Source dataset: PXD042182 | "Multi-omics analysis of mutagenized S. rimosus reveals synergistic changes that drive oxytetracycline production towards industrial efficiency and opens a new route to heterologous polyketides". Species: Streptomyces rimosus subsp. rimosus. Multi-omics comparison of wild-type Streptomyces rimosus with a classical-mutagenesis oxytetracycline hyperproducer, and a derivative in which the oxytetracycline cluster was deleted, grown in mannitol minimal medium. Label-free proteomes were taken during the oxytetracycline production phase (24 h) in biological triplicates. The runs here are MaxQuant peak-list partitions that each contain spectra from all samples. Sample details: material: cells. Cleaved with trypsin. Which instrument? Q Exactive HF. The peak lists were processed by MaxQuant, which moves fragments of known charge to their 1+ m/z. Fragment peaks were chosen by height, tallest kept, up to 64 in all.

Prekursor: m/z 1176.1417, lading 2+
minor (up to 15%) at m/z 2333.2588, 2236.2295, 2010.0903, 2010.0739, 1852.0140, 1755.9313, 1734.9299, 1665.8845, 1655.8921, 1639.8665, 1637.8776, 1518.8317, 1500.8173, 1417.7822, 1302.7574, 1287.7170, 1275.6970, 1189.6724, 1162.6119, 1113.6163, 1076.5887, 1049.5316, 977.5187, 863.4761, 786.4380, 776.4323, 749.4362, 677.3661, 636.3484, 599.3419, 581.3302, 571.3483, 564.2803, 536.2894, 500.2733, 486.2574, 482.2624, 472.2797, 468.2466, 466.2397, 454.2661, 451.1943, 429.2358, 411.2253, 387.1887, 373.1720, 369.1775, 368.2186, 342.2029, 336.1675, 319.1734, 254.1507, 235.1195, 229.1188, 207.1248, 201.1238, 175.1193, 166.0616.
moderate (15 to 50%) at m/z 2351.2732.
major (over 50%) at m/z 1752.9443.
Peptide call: DLLSAVPHTDILVNNLGIFGSR (prob. 99%)
PTMs: none | Chemical formula: C105H171N29O32 | Monoisotopic mass: 2350.2645 Da | Share of listed intensity explained: 88% | Cleavages seen: 18 of 21 | Taxon: Streptomyces rimosus | Precursor neutral mass: 2350.269 Da | Residues whose order the peaks leave open: D1-L2, G17-I18, G20-S21
Assignments: 175.1193 y1+ +R; 319.1734 y3+ +GS; 466.2397 y4+ +F; 636.3484 y6+ +GI; 749.4362 y7+ +L; 863.4761 y8+ +N; 977.5187 y9+ +N; 1076.5887 y10+ +V; 1189.6724 y11+ +L; 1302.7574 y12+ +I; 1417.7822 y13+ +D; 1518.8317 y14+ +T; 1655.8921 y15+ +H; 1752.9443 y16+ +P; 1852.0140 y17+ +V; 2010.0739 y19+ +SA; 229.1188 b2+ +DL; 342.2029 b3+ +L; 429.2358 b4+ +S; 500.2733 b5+ +A; 599.3419 b6+ +V; 1049.5316 b10+; 1162.6119 b11+ +I; 1275.6970 b12+ +L; 1500.8173 y14-H2O+; 1637.8776 y15-H2O+; 1734.9299 y16-H2O+; 411.2253 b4-H2O+; 482.2624 b5-H2O+; 581.3302 b6-H2O+; 1755.9313 b17-NH3+; 201.1238 a2+; 472.2797 a5+; 571.3483 a6+; 2351.2732 p+; 207.1248 int. PH-CO; 235.1195 int. PH; 336.1675 int. PHT; 451.1943 int. PHTD; 564.2803 int. PHTDI; 677.3661 int. PHTDIL